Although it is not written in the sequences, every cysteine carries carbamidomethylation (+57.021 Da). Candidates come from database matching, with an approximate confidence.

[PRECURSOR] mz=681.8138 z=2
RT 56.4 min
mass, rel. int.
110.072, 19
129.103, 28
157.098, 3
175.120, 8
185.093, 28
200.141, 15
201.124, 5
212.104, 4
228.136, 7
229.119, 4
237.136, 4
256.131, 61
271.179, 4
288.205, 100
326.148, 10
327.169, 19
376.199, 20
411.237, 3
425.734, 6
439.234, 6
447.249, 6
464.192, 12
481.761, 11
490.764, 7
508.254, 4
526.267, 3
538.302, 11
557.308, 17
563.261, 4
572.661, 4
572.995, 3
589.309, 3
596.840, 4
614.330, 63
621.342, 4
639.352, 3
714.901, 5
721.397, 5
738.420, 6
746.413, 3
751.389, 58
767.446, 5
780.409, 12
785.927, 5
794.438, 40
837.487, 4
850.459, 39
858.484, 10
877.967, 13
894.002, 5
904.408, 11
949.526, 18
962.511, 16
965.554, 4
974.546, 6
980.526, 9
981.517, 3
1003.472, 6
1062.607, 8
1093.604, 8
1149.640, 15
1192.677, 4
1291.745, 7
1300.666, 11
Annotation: 175.120 is y1 | 201.124 is a2 | 229.119 is b2 | 271.179 is y2-NH3 | 288.205 is y2 | 904.408 is y8 | 1003.472 is y9
Call: DLMVGDEAS[Formyl]ELR (long shot)
Neutral mass: 1361.613 Da

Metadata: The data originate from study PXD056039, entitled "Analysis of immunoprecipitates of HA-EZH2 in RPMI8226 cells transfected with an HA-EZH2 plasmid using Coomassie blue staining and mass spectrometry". The sample was sourced from Homo sapiens. Conditions of this sample: strain: RPMI8226; material: myeloma cell line immunoprecipitate; genotype: transfected with HA-EZH2 plasmid; treatment: anti-HA immunoprecipitation (bait HA-EZH2); extract: anti-HA immunoprecipitate, SDS-PAGE gel band, trypsin digest. Proteolysis: trypsin. Which instrument and fragmentation? LTQ Orbitrap and HCD.